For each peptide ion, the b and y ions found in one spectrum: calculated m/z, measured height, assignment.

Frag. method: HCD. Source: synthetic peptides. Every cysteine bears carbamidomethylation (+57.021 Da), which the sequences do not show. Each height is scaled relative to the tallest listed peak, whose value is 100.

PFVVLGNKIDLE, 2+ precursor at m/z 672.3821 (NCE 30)
148.060,34.0% (y1)
245.128,100.0% (b2)
261.145,33.0% (y2)
344.197,89.0% (b3)
376.171,7.0% (y3)
428.258,1.0% (b8²⁺)
443.265,63.0% (b4)
484.800,4.0% (b9²⁺)
489.255,4.0% (y4)
500.787,2.0% (y9²⁺)
542.313,30.0% (b10²⁺)
556.349,24.0% (b5)
598.856,59.0% (b11²⁺)
613.371,9.0% (b6)
617.350,11.0% (y5)
727.414,6.0% (b7)
731.393,12.0% (y6)
788.415,93.0% (y7)
855.509,12.0% (b8)
901.499,83.0% (y8)
968.593,13.0% (b9)
1000.567,75.0% (y9)
1083.620,20.0% (b10)
1099.636,39.0% (y10)
1196.704,9.0% (b11)

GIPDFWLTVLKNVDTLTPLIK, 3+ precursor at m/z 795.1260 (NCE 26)
147.113,7.7% (y1)
171.113,9.6% (b2)
260.197,5.8% (y2)
470.334,11.5% (y4)
571.381,7.7% (y5)
621.377,9.6% (y11²⁺)
677.919,5.8% (y12²⁺)
684.465,5.8% (y6)
716.340,3.8% (b6)
727.453,5.8% (y13²⁺)
777.977,26.9% (y14²⁺)
785.513,9.6% (y7)
834.519,21.2% (y15²⁺)
900.540,25.0% (y8)
927.559,25.0% (y16²⁺)
999.608,7.7% (y9)
1001.093,25.0% (y17²⁺)
1029.540,3.8% (b9)
1058.606,23.1% (y18²⁺)
1107.133,100.0% (y19²⁺)
1113.651,11.5% (y10)
1241.746,1.9% (y11)
1453.899,3.8% (y13)

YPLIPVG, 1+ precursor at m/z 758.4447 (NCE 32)
175.108,2.0% (y2)
261.123,42.0% (b2)
272.160,51.0% (y3)
374.207,100.0% (b3)
385.245,7.0% (y4)
487.292,44.0% (b4)
584.344,1.0% (b5)
595.381,1.0% (y6)
683.413,2.0% (b6)

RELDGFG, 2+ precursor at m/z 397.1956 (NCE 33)
223.108,6.0% (y2)
286.151,6.0% (b2)
399.235,8.0% (b3)
514.262,44.0% (b4)
571.283,100.0% (b5)
718.352,3.0% (b6)

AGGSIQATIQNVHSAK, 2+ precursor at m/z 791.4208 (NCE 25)
147.113,44.4% (y1)
273.119,22.2% (b4)
305.182,33.3% (y3)
386.203,22.2% (b5)
442.241,44.4% (y4)
514.262,22.2% (b6)
585.299,22.2% (b7)
598.823,33.3% (y11²⁺)
655.352,44.4% (y6)
727.392,22.2% (y14²⁺)
783.411,77.8% (y7)
896.495,44.4% (y8)
997.543,100.0% (y9)
1068.580,100.0% (y10)
1140.601,11.1% (b12)
1196.638,100.0% (y11)
1277.660,22.2% (b13)